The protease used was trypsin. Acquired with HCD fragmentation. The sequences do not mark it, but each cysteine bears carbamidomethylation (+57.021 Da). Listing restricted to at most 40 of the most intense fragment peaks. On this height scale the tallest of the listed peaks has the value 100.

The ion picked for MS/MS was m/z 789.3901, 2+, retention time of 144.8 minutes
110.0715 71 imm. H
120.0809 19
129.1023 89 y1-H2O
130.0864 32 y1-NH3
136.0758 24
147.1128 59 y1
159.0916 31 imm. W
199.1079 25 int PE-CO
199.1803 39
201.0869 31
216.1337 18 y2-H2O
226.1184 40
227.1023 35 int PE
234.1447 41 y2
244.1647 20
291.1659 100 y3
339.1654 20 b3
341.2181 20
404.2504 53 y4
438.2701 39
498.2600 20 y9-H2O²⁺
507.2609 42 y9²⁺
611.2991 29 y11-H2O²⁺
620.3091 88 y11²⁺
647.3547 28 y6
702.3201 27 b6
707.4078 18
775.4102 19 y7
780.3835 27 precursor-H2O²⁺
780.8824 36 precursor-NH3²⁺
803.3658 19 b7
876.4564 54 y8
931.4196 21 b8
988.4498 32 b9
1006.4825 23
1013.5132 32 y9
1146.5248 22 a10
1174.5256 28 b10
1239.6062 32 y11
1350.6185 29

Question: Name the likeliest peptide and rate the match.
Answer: (-17.03)-QNLPEHTQGWLGSK
Est. probability: 0.99
Competing matches: none close

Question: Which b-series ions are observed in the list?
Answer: b3, b6, b7, b8, b9 and b10.